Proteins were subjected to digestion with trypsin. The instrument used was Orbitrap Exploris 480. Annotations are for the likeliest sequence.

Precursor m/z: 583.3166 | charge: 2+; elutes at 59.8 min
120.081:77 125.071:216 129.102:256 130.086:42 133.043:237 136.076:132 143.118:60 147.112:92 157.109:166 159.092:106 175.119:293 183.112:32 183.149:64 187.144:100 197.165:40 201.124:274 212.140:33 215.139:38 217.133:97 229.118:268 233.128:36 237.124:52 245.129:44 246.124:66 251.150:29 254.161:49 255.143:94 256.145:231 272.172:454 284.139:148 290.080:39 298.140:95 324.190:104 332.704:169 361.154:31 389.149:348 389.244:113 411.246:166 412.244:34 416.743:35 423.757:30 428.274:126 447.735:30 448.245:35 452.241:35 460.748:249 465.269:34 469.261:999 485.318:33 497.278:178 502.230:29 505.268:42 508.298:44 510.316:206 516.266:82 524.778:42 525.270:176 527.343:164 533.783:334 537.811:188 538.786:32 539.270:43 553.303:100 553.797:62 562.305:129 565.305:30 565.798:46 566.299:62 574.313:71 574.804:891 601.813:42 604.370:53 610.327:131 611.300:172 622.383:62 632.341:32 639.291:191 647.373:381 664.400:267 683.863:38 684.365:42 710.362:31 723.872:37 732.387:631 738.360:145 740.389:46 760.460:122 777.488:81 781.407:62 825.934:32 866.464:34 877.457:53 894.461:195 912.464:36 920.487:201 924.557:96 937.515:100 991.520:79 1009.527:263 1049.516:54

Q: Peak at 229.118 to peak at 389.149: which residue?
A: The match is cysteine (C) with carbamidomethylation: gap 160.031, residue mass 160.031.

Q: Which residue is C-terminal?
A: It is arginine (R).

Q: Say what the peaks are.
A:
175.119	y1+
272.172	y2+
428.274	y3+
527.343	y4+
664.400	y5+
332.704	y5++
777.488	y6+
389.244	y6++
937.515	y7+
469.261	y7++
533.783	y8++
229.118	b2+
389.149	b3+
502.230	b4+
639.291	b5+
738.360	b6+
894.461	b7+
447.735	b7++
991.520	b8+
157.109	y1-H2O+
254.161	y2-H2O+
255.143	y2-NH3+
411.246	y3-NH3+
510.316	y4-NH3+
647.373	y5-NH3+
324.190	y5-NH3++
760.460	y6-NH3+
920.487	y7-NH3+
460.748	y7-NH3++
524.778	y8-H2O++
525.270	y8-NH3++
201.124	a2+
361.154	a3+
611.300	a5+
710.362	a6+
866.464	a7+
574.313	parent-H2O++
574.804	parent-NH3++
251.150	internal LH
290.080	internal EC(+57.02)
133.043	C(cam) immonium

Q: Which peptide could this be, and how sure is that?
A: VEC(+57.02)LHVRPR (very strong, 99%)

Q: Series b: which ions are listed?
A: b2, b3, b4, b5, b6, b7 and b8.